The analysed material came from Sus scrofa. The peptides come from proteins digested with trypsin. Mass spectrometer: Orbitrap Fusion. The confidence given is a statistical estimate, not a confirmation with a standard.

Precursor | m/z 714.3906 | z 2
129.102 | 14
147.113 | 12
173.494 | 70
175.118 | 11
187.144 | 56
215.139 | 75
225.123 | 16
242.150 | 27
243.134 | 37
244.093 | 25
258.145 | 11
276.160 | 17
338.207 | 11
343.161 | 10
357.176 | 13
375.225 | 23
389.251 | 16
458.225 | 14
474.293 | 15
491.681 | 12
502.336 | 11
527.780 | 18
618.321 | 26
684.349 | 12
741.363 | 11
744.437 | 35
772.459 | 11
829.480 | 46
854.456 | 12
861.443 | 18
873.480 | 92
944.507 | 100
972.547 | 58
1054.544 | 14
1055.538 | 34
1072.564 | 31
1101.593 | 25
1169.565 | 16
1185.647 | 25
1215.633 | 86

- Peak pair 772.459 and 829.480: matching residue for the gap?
  Between the peaks lies a gap of 57.021, matching glycine (G), for which the residue mass is 57.021.

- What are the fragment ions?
    147.113 y1
  375.225 y3
  474.293 y4
  772.459 y7
  829.480 y8
  944.507 y9
  1072.564 y10
  1185.647 y11
  243.134 b2
  129.102 y1-H2O
  258.145 y2-H2O
  1054.544 y10-H2O
  1055.538 y10-NH3
  527.780 y10-H2O++
  225.123 b2-H2O
  338.207 b3-H2O
  215.139 a2
  242.150 int LQ
  244.093 int QD
  343.161 int DGGL
  357.176 int LQD

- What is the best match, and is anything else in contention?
  EILQDGGLQVVEK
Assignment confidence: 0.99

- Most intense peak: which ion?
  mz=944.507; ion=y9; description=the last 9 residues (DGGLQVVEK), charge 1+